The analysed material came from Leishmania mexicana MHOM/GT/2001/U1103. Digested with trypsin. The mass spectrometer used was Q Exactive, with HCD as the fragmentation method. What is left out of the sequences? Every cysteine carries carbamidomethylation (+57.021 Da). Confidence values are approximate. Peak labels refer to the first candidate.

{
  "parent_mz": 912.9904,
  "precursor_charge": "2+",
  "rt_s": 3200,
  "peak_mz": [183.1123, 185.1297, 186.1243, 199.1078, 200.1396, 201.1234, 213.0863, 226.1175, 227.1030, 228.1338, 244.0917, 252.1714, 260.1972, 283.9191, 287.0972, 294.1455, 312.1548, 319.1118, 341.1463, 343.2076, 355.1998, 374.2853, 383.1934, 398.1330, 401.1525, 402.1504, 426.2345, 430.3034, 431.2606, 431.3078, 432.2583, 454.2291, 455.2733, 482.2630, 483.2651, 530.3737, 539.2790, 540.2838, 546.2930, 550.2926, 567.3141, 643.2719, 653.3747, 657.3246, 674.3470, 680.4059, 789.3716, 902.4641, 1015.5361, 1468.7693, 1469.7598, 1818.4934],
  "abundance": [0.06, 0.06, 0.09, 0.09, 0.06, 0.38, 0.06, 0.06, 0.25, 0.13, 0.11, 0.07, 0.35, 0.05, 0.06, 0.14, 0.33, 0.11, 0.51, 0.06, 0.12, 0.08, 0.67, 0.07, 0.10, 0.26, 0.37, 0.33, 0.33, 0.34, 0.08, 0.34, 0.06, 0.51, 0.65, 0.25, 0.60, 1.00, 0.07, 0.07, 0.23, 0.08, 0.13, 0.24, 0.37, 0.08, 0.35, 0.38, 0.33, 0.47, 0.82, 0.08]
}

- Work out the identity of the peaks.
  a2 at 201.1234, y2 at 260.1972, internal DGN at 287.0972, internal PEN at 341.1463, internal KPE at 355.1998, y4 at 431.2606, internal PENI at 454.2291, y5 at 546.2930, b10-H2O 2+ at 567.3141, y6-NH3 at 657.3246, y6 at 674.3470, y7 at 789.3716, y8 at 902.4641, y9 at 1015.5361, y13 at 1468.7693

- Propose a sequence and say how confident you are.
  DLKPENILLDQDGNIK
P(correct): 0.99

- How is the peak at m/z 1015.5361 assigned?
  m/z 1015.5361, ion y9, the last 9 residues (LLDQDGNIK), charge 1+.

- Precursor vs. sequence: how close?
  The theoretical m/z is 912.9887, which gives an error of +1.8 ppm.

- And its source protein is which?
  Protein kinase A catalytic subunit (LMXM_18_1080, E9ARP5), residues 138 to 153.